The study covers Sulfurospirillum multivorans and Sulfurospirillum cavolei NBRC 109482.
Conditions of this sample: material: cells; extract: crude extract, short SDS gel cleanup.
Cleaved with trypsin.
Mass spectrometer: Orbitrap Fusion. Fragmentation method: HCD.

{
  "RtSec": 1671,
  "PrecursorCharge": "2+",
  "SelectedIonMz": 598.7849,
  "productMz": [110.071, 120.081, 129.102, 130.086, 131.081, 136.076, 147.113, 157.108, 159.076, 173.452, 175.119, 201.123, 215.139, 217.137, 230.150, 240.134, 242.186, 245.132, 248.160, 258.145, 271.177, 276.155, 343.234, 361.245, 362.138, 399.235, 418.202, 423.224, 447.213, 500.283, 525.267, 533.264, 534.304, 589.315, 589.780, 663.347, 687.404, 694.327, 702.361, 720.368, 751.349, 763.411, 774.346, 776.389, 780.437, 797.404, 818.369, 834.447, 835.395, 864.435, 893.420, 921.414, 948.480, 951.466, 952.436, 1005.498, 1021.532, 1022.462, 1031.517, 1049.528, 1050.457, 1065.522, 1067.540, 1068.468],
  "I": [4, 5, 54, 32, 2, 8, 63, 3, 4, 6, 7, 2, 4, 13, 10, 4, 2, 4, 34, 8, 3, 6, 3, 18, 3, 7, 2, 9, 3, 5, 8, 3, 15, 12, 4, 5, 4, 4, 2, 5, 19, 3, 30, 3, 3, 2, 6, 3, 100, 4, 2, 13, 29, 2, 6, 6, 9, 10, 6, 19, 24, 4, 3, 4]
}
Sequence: MLEREDFEK, secure
Formula: C51H81N13O18S; Theoretical neutral mass: 1195.5543 Da; Mass error: +0.8 ppm; Matched intensity: 41%; Bond coverage: 5 of 8; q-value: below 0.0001; Order taken from the database: E3-D6
Peak identities: 120.081 [immonium F] | 129.102 [y1-H2O] | 130.086 [y1-NH3] | 147.113 [y1] | 217.137 [a2] | 245.132 [b2] | 258.145 [y2-H2O] | 276.155 [y2] | 423.224 [y3] | 533.264 [y8^2+] | 589.780 [prec-H2O^2+] | 774.346 [b6] | 893.420 [a7] | 921.414 [b7] | 952.436 [y7] | 1022.462 [a8] | 1050.457 [b8] | 1065.522 [y8]
Further peaks fit a co-eluting peptide: RIETYGDLTK/2 at m/z 598.32, with 248.160 [y2] | 361.245 [y3] | 399.235 [b3] | 500.283 [b4] | 663.347 [b5] | 720.368 [b6] | 797.404 [y7] | 835.395 [b7] | 948.480 [b8] | 1049.528 [b9]